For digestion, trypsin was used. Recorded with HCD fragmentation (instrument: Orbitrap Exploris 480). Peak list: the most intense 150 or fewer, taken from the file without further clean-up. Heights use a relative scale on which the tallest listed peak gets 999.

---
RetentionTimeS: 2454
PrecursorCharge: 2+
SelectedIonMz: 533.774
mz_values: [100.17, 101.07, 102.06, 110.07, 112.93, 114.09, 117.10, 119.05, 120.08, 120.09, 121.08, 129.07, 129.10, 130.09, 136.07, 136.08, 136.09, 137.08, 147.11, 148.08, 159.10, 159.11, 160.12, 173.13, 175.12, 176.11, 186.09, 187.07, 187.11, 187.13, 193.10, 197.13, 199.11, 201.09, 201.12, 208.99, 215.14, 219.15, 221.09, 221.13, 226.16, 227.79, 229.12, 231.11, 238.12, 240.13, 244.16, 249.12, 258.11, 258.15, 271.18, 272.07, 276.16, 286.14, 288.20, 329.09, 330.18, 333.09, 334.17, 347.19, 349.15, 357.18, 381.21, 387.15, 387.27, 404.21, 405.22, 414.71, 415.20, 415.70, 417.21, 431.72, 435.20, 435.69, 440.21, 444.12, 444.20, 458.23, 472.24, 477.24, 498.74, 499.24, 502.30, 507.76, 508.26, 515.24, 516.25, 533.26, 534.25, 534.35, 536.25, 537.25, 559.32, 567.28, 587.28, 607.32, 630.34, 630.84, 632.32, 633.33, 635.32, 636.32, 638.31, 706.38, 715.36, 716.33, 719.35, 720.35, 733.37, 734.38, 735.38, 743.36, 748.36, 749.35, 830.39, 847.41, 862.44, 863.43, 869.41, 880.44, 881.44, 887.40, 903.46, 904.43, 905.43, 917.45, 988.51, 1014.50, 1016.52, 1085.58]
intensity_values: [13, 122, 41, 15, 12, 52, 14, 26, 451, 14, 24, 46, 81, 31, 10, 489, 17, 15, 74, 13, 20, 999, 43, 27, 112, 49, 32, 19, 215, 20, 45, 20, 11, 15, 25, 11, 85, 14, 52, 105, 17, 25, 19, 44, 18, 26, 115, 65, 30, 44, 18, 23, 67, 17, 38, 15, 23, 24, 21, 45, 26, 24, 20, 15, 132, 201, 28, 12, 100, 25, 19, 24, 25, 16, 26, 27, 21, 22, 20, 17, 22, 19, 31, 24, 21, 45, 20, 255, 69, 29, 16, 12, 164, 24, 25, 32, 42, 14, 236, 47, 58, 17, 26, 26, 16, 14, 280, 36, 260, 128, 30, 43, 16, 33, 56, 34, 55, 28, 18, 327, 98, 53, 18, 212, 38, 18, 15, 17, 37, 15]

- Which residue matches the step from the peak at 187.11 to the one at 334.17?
  The difference is 147.06, which corresponds to phenylalanine (F), residue mass 147.07.

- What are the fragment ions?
  147.11 -> y1 +K, 276.16 -> y2 +E, 347.19 -> y3 +A, 404.21 -> y4 +G, 632.32 -> y6 +VE, 733.37 -> y7 +T, 880.44 -> y8 +F, 187.11 -> b2 +SV, 334.17 -> b3 +F, 129.10 -> y1-H2O, 130.09 -> y1-NH3, 258.15 -> y2-H2O, 515.24 -> y5-H2O, 715.36 -> y7-H2O, 431.72 -> y8-H2O 2+, 417.21 -> b4-H2O, 159.11 -> a2, 101.07 -> internal GA-CO, 129.07 -> internal GA, 173.13 -> internal TV-CO, 187.07 -> internal EG, 201.09 -> internal AE, 201.12 -> internal TV, 221.13 -> internal FT-CO, 229.12 -> internal VE, 231.11 -> internal FT-H2O, 249.12 -> internal FT, 258.11 -> internal EGA, 286.14 -> internal VEG, 357.18 -> internal VEGA, 387.15 -> internal EGAE, 102.06 -> immonium E, 120.08 -> immonium F, 121.08 -> immonium F isotope, 160.12 -> a2 isotope, 405.22 -> y4 isotope, 516.25 -> y5-H2O isotope, 633.33 -> y6 isotope, 734.38 -> y7 isotope, 735.38 -> y7 2nd isotope, 881.44 -> y8 isotope

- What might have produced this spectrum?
    SVFTVEGAEK [99%]

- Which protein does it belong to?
  Myosin-binding protein C, cardiac-type (Mybpc3, O70468), residues 730 to 739.

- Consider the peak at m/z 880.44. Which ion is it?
  m/z 880.44 is due to y8, that is, the last 8 residues (FTVEGAEK), charge 1+.

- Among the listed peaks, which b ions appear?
  b2 and b3.

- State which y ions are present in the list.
  y1, y2, y3, y4, y6, y7 and y8.